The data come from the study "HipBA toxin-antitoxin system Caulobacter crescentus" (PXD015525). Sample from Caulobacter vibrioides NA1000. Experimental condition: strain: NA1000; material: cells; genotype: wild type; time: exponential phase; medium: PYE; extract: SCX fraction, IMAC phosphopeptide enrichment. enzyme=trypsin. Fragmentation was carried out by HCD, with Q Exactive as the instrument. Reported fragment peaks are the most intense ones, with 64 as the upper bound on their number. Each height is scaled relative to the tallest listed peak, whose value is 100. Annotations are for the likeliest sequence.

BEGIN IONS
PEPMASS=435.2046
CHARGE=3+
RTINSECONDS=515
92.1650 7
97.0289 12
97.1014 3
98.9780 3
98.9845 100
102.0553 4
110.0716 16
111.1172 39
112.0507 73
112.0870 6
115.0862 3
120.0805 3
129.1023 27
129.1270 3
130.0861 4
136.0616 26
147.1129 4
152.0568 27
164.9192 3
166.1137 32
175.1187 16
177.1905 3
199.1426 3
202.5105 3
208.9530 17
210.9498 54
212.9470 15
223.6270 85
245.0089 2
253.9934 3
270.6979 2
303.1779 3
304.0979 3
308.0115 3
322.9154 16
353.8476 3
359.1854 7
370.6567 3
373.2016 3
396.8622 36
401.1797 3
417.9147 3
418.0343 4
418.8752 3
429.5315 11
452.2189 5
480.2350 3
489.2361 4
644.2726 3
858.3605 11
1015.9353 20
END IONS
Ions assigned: y1+ +R = 175.1187, y2++ +R = 166.1137, y3++ +D = 223.6270, y6++ +GVD = 359.1854, y8++ +GE = 452.2189, y9+++ +R = 353.8476, y10+++ +E = 396.8622, b3+ +DER = 401.1797, b6+ +GEG = 644.2726, b8+ +VD = 858.3605, p-NH3+++ = 429.5315, imm E = 102.0553, imm R-NH3 = 112.0870
Suggested sequence: DERGEGVDDRR, probability 0.99
PTMs: none | Elemental formula: C49H82N20O22 | Intensity explained: 30% | Cleavages seen: 8 of 10 | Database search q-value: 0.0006 | Order not fixed by the main ion series: G4-E5, V7-D8